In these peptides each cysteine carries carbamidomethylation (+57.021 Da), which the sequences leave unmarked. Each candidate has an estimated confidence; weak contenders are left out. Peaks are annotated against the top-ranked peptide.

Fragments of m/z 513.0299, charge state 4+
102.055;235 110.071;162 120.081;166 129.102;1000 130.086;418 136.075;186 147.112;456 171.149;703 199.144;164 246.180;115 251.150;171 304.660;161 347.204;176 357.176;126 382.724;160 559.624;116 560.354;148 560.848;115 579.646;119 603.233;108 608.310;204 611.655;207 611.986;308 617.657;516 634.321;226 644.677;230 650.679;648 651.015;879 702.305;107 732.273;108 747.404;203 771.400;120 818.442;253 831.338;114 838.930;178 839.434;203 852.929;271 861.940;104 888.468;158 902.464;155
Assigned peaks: 102.06 (imm. E) | 129.10 (y1-H2O) | 130.09 (y1-NH3) | 136.08 (imm. Y) | 147.11 (y1) | 171.15 (a2) | 199.14 (b2) | 246.18 (y2) | 617.66 (y15^3+) | 650.68 (y16^3+) | 651.02 (y16^3+ isotope) | 902.46 (b15^2+)
What it could be:
- VVDRDSEEAEIIRKYVK, fairly confident
Mods: none; Calculated monoisotopic mass: 2048.0902 Da; Intensity explained: 54%; Bond coverage: 4 of 16; From protein: Poly [ADP-ribose] polymerase 1 (PARP1, P09874); Residues: 803-819; Observed mass: 2048.090 Da; Residues the ladder does not order: D3-Y15

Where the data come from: Species sampled: Homo sapiens. The sample: treatment: untreated. Proteins were cut into peptides with trypsin. Spectra from Orbitrap Exploris 240, fragmentation method HCD.